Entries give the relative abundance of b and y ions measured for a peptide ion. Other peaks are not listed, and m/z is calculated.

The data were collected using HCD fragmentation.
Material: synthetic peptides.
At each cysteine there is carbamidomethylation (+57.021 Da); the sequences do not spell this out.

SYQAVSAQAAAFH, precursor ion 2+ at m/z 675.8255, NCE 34
1) 156.077 = 100 = y(1)
2) 251.103 = 11 = b(2)
3) 303.145 = 46 = y(2)
4) 358.180 = 8 = y(7)^2
5) 374.182 = 24 = y(3)
6) 379.161 = 27 = b(3)
7) 445.219 = 20 = y(4)
8) 450.198 = 11 = b(4)
9) 516.257 = 20 = y(5)
10) 644.315 = 7 = y(6)
11) 715.352 = 12 = y(7)
12) 802.384 = 41 = y(8)
13) 901.453 = 16 = y(9)
14) 972.490 = 14 = y(10)

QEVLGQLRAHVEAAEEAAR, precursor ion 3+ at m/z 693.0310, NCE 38
1) 175.119 = 32 = y(1)
2) 246.156 = 3 = y(2)
3) 258.108 = 36 = b(2)
4) 317.193 = 23 = y(3)
5) 357.177 = 16 = b(3)
6) 446.236 = 23 = y(4)
7) 541.765 = 5 = y(10)^2
8) 575.278 = 10 = y(5)
9) 646.315 = 23 = y(6)
10) 655.341 = 8 = b(6)
11) 711.876 = 12 = y(13)^2
12) 717.353 = 39 = y(7)
13) 775.905 = 9 = y(14)^2
14) 804.416 = 100 = y(15)^2
15) 846.395 = 44 = y(8)
16) 860.958 = 82 = y(16)^2
17) 910.492 = 63 = y(17)^2
18) 945.464 = 27 = y(9)
19) 975.014 = 16 = y(18)^2
20) 1082.522 = 11 = y(10)
21) 1153.560 = 13 = y(11)

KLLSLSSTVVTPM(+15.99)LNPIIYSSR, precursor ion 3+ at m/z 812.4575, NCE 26
1) 175.119 = 3 = y(1)
2) 349.183 = 8 = y(3)
3) 355.270 = 4 = b(3)
4) 418.237 = 18 = y(7)^2
5) 465.287 = 6 = b(9)^2
6) 475.259 = 4 = y(8)^2
7) 512.246 = 19 = y(4)
8) 514.821 = 4 = b(10)^2
9) 555.386 = 4 = b(5)
10) 565.345 = 14 = b(11)^2
11) 625.330 = 18 = y(5)
12) 653.845 = 100 = y(11)^2
13) 687.389 = 4 = b(13)^2
14) 704.369 = 19 = y(12)^2
15) 738.414 = 5 = y(6)
16) 800.953 = 4 = b(15)^2
17) 830.498 = 10 = b(8)
18) 835.467 = 88 = y(7)
19) 929.567 = 34 = b(9)
20) 949.510 = 35 = y(8)
21) 1028.635 = 32 = b(10)
22) 1062.594 = 18 = y(9)
23) 1129.683 = 61 = b(11)
24) 1209.630 = 5 = y(10)
25) 1306.682 = 35 = y(11)
26) 1407.730 = 6 = y(12)
27) 1600.898 = 4 = b(15)